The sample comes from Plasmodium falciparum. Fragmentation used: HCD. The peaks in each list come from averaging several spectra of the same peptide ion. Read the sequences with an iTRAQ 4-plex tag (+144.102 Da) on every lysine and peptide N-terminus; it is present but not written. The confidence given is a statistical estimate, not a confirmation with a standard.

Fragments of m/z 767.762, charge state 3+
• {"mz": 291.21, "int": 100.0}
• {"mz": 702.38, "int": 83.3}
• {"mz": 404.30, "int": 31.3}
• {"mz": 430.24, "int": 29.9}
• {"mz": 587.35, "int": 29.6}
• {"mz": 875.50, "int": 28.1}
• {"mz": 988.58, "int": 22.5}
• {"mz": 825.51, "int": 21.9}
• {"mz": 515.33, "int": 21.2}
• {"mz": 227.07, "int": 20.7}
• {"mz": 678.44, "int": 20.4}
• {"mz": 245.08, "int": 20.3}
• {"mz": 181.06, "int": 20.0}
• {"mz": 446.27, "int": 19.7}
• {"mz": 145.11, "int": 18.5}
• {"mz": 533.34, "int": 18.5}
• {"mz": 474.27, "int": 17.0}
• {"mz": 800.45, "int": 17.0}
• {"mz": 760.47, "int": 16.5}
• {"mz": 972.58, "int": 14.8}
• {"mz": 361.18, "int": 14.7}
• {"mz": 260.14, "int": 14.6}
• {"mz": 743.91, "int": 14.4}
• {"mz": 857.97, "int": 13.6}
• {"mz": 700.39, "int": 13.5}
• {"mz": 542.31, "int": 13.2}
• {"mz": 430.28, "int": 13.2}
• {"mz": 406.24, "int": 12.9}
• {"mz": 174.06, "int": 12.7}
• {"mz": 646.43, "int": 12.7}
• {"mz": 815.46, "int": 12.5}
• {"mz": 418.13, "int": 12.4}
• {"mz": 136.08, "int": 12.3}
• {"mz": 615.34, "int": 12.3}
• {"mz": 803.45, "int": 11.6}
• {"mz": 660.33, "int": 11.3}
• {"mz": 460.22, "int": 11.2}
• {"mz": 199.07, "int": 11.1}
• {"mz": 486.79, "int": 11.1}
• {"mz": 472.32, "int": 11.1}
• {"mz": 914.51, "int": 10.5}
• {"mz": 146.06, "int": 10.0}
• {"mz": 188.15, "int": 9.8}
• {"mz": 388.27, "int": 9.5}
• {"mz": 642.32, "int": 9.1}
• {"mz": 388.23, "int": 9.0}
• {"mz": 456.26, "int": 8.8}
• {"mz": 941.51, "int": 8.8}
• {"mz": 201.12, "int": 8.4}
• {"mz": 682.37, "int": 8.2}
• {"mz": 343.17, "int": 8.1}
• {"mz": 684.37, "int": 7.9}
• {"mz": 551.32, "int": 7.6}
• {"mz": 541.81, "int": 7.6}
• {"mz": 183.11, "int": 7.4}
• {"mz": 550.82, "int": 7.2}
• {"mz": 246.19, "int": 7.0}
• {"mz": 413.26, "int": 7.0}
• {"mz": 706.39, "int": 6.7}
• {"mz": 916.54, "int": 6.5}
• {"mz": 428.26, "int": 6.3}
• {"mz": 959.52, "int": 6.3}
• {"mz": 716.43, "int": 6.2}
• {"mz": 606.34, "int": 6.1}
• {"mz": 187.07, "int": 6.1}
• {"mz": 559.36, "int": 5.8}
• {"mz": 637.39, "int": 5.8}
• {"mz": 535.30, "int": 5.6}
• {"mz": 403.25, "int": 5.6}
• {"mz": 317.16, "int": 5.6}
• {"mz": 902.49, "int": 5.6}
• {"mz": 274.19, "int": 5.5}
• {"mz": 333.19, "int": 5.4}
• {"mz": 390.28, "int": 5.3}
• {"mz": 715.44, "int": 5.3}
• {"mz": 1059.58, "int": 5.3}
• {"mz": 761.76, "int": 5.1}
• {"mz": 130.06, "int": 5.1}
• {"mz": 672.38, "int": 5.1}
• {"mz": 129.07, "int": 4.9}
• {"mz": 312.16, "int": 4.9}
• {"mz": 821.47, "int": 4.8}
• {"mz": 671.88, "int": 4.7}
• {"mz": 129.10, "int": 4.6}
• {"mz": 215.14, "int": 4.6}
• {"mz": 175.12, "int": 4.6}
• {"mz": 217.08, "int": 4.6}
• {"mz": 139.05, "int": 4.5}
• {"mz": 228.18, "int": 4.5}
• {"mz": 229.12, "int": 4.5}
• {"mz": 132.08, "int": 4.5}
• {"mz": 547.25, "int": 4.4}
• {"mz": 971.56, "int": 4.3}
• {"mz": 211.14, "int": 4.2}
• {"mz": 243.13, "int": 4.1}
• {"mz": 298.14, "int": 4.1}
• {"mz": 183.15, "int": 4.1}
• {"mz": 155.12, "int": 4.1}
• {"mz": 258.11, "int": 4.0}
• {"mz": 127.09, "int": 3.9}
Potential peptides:
1. DTILDISGLEQFFKDK (99%)
PTMs: only the fixed ones
Molecular formula: C97[13C]9H169N22[15N]3O31
Monoisotopic mass: 2300.2629 Da
Share of listed intensity explained: 55%
Bond coverage: 15 of 15
Marked peaks:
291.21,y1
406.24,y2
678.44,y3
825.51,y4
413.26,y4²⁺
972.58,y5
486.79,y5²⁺
550.82,y6²⁺
615.34,y7²⁺
671.88,y8²⁺
700.39,y9²⁺
743.91,y10²⁺
800.45,y11²⁺
857.97,y12²⁺
914.51,y13²⁺
260.14,b1
361.18,b2
474.27,b3
587.35,b4
702.38,b5
815.46,b6
902.49,b7
959.52,b8
274.19,y1-NH3
388.23,y2-H2O
541.81,y6-H2O²⁺
542.31,y6-NH3²⁺
606.34,y7-H2O²⁺
343.17,b2-H2O
456.26,b3-H2O
684.37,b5-H2O
941.51,b8-H2O
333.19,a2
446.27,a3
559.36,a4
761.76,prec-H2O³⁺
183.11,IS-H2O internal
201.12,IS internal
215.14,TI internal
229.12,LD internal
243.13,LE internal
258.11,EQ internal
535.30,FKD internal
682.37,FFKD internal
145.11,tag ion
551.32,y6²⁺ iso1
672.38,y8²⁺ iso1